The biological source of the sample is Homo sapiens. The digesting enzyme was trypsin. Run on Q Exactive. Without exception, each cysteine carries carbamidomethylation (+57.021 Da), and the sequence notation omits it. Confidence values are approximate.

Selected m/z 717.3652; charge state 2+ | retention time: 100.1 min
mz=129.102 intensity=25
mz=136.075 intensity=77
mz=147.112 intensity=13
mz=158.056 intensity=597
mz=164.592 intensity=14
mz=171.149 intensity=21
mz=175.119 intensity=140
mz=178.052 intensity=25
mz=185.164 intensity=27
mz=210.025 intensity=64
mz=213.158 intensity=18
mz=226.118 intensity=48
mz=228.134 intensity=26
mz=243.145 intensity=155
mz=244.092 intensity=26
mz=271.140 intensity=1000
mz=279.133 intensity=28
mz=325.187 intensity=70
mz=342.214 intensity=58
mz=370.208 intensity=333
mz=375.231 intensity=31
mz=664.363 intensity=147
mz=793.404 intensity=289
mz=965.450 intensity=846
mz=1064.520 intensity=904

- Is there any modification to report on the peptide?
  Yes, specifically carbamylation on the N-terminus.

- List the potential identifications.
  1) [Carbamyl]-NLVVGDETTSSLR | strong, 90%

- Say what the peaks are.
  158.056: b1
175.119: y1
185.164: int(LV-CO)
213.158: int(LV)
243.145: a2
271.140: b2
342.214: a3
370.208: b3
375.231: y3
664.363: y6
793.404: y7
965.450: y9
1064.520: y10

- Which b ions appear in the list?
  b1, b2 and b3.